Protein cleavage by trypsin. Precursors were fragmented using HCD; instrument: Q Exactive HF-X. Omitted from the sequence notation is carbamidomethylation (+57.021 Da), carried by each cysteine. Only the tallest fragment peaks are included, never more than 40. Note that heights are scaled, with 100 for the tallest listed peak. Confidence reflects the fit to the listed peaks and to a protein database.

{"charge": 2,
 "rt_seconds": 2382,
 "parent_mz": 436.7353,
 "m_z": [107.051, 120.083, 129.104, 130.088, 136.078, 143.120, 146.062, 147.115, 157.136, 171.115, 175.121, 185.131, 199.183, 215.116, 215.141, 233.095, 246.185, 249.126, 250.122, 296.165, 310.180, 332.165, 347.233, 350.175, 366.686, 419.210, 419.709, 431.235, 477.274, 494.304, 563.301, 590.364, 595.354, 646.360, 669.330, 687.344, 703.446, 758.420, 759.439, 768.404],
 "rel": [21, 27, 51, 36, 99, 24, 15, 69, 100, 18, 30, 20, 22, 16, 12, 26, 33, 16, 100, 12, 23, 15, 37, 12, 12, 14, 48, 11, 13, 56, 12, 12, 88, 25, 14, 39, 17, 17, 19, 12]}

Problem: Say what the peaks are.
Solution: 250.122 -> a2, 136.078 -> Y immonium, 595.354 -> y5, 147.115 -> y1, 494.304 -> y4, 129.104 -> y1-H2O, 347.233 -> y3, 130.088 -> y1-NH3, 246.185 -> y2, 120.083 -> F immonium, 758.420 -> y6, 249.126 -> int. TF, 332.165 -> int. TFT-H2O, 477.274 -> y4-NH3, 350.175 -> int. TFT

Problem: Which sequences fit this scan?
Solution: NYTFTVK - high